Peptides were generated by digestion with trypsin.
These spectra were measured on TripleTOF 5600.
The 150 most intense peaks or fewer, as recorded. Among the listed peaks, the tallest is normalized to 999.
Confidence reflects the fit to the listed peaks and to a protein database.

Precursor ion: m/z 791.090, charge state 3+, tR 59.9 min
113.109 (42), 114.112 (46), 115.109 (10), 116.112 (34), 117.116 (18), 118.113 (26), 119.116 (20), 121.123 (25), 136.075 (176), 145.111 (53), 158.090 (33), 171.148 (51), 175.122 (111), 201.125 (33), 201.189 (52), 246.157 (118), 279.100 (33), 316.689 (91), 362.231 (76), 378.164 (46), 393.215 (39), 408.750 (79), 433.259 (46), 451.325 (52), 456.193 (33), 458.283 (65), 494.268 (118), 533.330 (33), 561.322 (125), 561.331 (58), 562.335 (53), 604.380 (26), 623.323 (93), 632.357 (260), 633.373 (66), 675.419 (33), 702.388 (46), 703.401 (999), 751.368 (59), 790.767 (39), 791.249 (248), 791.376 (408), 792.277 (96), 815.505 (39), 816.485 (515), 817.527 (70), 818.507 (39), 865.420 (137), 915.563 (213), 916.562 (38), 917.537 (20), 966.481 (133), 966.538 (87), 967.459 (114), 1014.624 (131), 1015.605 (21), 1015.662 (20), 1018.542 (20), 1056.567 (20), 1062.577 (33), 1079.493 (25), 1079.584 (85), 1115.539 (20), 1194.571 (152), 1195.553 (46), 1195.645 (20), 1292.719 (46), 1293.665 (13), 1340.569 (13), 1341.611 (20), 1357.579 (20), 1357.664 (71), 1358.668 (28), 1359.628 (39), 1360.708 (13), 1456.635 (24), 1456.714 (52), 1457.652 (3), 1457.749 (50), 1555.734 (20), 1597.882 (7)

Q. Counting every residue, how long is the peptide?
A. Peptide length = 19 residues.

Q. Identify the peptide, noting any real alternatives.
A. {"(itraq8)-GAQAAIVVYDITNQETFAR": "99%"}

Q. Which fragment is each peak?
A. 113.11 (tag reporter), 114.11 (tag reporter), 115.11 (tag reporter), 116.11 (tag reporter), 117.12 (tag reporter), 118.11 (tag reporter), 119.12 (tag reporter), 121.12 (tag reporter), 136.08 (immonium Y), 158.09 (y1-NH3), 175.12 (y1), 246.16 (y2), 279.10 (internal YD), 362.23 (b1), 378.16 (internal VYD), 494.27 (y4), 533.33 (a3), 561.33 (b3), 623.32 (y5), 632.36 (b4), 703.40 (b5), 751.37 (y6), 816.49 (b6), 865.42 (y7), 915.56 (b7), 916.56 (b7 isotope), 966.48 (y8), 1014.62 (b8), 1194.57 (y10), 1292.72 (b10), 1357.66 (y11), 1358.67 (y11 isotope), 1456.71 (y12)

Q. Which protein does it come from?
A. Ras-related protein Rab-5B (RAB5B, P61020), residues 92 to 110.

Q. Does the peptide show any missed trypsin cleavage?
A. Zero missed sites.

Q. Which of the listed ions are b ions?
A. b1, b3, b4, b5, b6, b7, b8 and b10.